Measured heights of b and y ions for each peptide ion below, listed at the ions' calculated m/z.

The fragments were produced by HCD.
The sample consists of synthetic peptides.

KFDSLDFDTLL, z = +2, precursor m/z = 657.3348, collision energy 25
132.102 33 = y(1); 245.186 41 = y(2); 276.171 2 = b(2); 346.234 4 = y(3); 391.198 5 = b(3); 427.208 2 = b(7) 2+; 461.261 2 = y(4); 478.230 2 = b(4)
484.722 6 = b(8) 2+; 535.245 50 = b(9) 2+; 591.314 11 = b(5); 591.787 8 = b(10) 2+; 608.329 2 = y(5); 706.341 15 = b(6); 853.409 11 = b(7); 968.436 22 = b(8)
1069.484 100 = b(9); 1182.568 33 = b(10)

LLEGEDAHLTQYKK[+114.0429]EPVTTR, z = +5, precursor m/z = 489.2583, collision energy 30
175.119 12 = y(1); 227.175 18 = b(2); 276.167 11 = y(2); 287.171 14 = y(5) 2+; 377.214 100 = y(3); 472.762 4 = y(7) 2+; 476.283 12 = y(4); 488.932 2 = y(11) 3+
536.809 6 = y(8) 2+; 572.313 11 = y(13) 3+; 573.336 40 = y(5); 595.992 7 = y(14) 3+; 618.341 9 = y(9) 2+; 634.334 17 = y(15) 3+; 677.348 11 = y(16) 3+; 682.370 3 = y(10) 2+
696.355 51 = y(17) 3+; 702.378 12 = y(6); 732.894 20 = y(11) 2+; 739.370 18 = y(18) 3+; 789.436 17 = y(12) 2+; 857.965 6 = y(13) 2+; 893.484 3 = y(14) 2+; 944.516 10 = y(7)

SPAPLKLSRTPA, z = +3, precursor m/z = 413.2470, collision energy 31
185.092 27 = b(2); 187.108 15 = y(2); 256.129 10 = b(3); 266.148 5 = y(5) 2+; 288.155 2 = y(3); 322.690 6 = y(6) 2+; 353.182 5 = b(4); 386.737 29 = y(7) 2+
443.279 10 = y(8) 2+; 444.257 7 = y(4); 491.806 100 = y(9) 2+; 527.324 49 = y(10) 2+; 531.289 65 = y(5); 574.843 3 = b(11) 2+; 575.851 12 = y(11) 2+; 644.373 84 = y(6)
772.468 52 = y(7); 885.552 22 = y(8); 982.604 9 = y(9)

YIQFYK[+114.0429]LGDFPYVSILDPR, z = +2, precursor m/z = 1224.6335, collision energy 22
272.172 100 = y(2); 387.199 8 = y(3); 405.213 4 = b(3); 500.283 5 = y(4); 552.282 5 = b(4); 613.367 3 = y(5); 700.399 17 = y(6); 715.345 7 = b(5)
799.467 3 = y(7); 948.996 3 = y(15) 2+; 957.483 12 = b(6); 1022.531 8 = y(16) 2+; 1059.583 26 = y(9); 1070.567 22 = b(7); 1086.560 13 = y(17) 2+; 1127.588 3 = b(8)
1206.652 20 = y(10); 1242.615 14 = b(9); 1321.679 6 = y(11); 1378.700 22 = y(12); 1389.684 13 = b(10); 1491.784 12 = y(13); 1733.922 3 = y(14); 1748.868 7 = b(13)

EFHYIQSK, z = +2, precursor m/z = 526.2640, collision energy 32
147.113 14 = y(1); 234.145 28 = y(2); 277.118 2 = b(2); 362.203 14 = y(3); 388.208 100 = y(6) 2+; 414.177 25 = b(3); 461.743 15 = y(7) 2+; 475.287 25 = y(4)
577.241 11 = b(4); 638.351 54 = y(5); 690.325 7 = b(5); 775.410 22 = y(6); 818.383 3 = b(6); 905.415 2 = b(7)

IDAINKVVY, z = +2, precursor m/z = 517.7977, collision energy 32
182.081 91 = y(1); 229.118 100 = b(2); 281.150 22 = y(2); 300.155 59 = b(3); 328.192 3 = b(6) 2+; 368.224 2 = y(6) 2+; 377.727 5 = b(7) 2+; 413.239 5 = b(4)
427.261 18 = b(8) 2+; 508.313 26 = y(4); 527.282 7 = b(5); 622.356 29 = y(5); 655.377 24 = b(6); 735.440 10 = y(6); 754.446 81 = b(7); 806.477 20 = y(7)
853.514 24 = b(8); 921.504 25 = y(8)

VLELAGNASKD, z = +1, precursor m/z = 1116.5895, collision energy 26
342.202 29 = b(3); 526.324 20 = b(5); 534.252 31 = y(5); 591.273 100 = y(6); 662.310 83 = y(7); 697.388 29 = b(7); 768.425 70 = b(8); 775.394 45 = y(8)
855.457 33 = b(9); 904.437 39 = y(9); 983.552 21 = b(10)

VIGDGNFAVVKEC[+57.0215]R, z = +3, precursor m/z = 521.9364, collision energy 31
175.119 4 = y(1); 213.160 14 = b(2); 335.150 5 = y(2); 431.234 3 = y(7) 2+; 464.192 9 = y(3); 504.768 6 = y(8) 2+; 561.790 3 = y(9) 2+; 590.301 17 = y(10) 2+
592.287 13 = y(4); 647.814 7 = y(11) 2+; 676.325 100 = y(12) 2+; 691.356 21 = y(5); 732.867 17 = y(13) 2+; 790.424 15 = y(6); 861.461 14 = y(7); 1008.530 4 = y(8)

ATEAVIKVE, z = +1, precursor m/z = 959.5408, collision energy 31
148.060 2 = y(1); 173.092 10 = b(2); 247.129 5 = y(2); 302.135 23 = b(3); 373.172 89 = b(4); 375.224 50 = y(3); 472.240 100 = b(5); 488.308 28 = y(4)
585.324 28 = b(6); 587.376 4 = y(5); 658.413 4 = y(6); 713.419 9 = b(7); 812.488 51 = b(8)